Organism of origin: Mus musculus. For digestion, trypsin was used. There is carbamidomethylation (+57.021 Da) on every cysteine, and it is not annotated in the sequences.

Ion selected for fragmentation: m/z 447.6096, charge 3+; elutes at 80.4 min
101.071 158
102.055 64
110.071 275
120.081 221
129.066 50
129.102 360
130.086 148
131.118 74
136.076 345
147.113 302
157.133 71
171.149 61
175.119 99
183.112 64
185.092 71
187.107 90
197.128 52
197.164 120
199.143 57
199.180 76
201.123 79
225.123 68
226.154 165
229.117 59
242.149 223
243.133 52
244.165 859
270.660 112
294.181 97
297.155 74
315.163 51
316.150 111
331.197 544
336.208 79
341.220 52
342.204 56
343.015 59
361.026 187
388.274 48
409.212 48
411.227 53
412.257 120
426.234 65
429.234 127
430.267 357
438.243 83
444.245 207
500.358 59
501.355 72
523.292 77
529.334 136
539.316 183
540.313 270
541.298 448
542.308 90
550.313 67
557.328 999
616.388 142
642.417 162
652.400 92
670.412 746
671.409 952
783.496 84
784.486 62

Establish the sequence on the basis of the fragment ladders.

The uncharged mass of the precursor at m/z 447.6096 (3+) is 1339.807 Da.

y series read C-terminus first; origin at water plus a proton (19.018):
y1 147.113: +128.095 = K
y2 244.165: +97.052 = P
y3 331.197: +87.032 = S
y4 430.267: +99.070 = V
y6 671.409: +241.142 = a mass that would fit L/I + Q
y7 784.486: +113.077 = L/I
Interval from the last y ion to the full peptide (MH+): 556.33 = a stretch that the mass alone does not identify

In the b series, reading runs from the N-terminus and begins at a proton (1.007):
b 444.245: +443.238 = a stretch that the mass alone does not identify
b 557.328: +113.083 = L/I
b 670.412: +113.084 = L/I
b 783.496: +113.084 = L/I

Between the cleavages of b 783.496 and y 430.267, by the precursor mass: 128.06 = Q

So far the sequence reads [gap 443.238]LLLQVSPK, with masses in place of the unread parts. Read L as L or I.

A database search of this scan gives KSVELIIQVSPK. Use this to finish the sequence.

- KSVE: calculated 443.238, observed 443.238
Whole peptide: calculated 1339.808 Da, measured 1339.807.

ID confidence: firm
Annotation: y(1) 147.113 | y(2) 244.165 | y(3) 331.197 | y(4) 430.267 | y(6) 671.409 | y(6)^2 336.208 | y(7) 784.486 | b(4) 444.245 | b(5) 557.328 | b(6) 670.412 | b(7) 783.496 | y(1)-18 129.102 | y(1)-17 130.086 | y(2)-18 226.154 | y(4)-18 412.257 | y(5)-17 541.298 | b(4)-18 426.234 | b(5)-18 539.316 | b(6)-18 652.400 | a(5) 529.334 | a(6) 642.417 | int SP 185.092 | int SV 187.107 | int VE-28 201.123 | int EL-18 225.123 | int VE 229.117 | int IQ 242.149 | int EL 243.133 | int QVS-18 297.155 | int QVS 315.163 | int SVE 316.150 | int IQV 341.220 | int VEL 342.204 | int SVEL 429.234 | Imm-Q 101.071 | Imm-E 102.055